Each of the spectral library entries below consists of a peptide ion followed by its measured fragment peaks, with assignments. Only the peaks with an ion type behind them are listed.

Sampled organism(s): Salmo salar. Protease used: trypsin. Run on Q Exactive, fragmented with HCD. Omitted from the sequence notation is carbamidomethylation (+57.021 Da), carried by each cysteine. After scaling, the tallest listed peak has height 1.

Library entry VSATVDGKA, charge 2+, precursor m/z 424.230
159.077	0.14 internal SA,
159.113	1.00 a2,
169.097	0.47 b2-H2O,
173.092	0.13 internal AT,
186.124	0.52 internal GK,
187.108	0.62 b2,
201.124	0.15 y2-NH3,
218.150	0.22 y2,
240.134	0.21 b3-H2O,
242.114	0.17 internal SAT-H2O,
260.125	0.17 internal SAT,
275.172	0.51 y3,
301.150	0.14 internal DGK,
341.185	0.19 b4-H2O,
365.690	0.11 y8-H2O^2,
387.189	0.11 internal ATVD,
390.199	0.44 y4,
489.269	0.22 y5,
590.314	0.32 y6,
643.347	0.12 y7-H2O,
661.353	0.38 y7,
730.367	0.10 y8-H2O,
748.381	0.47 y8
Posterior probability: 0.99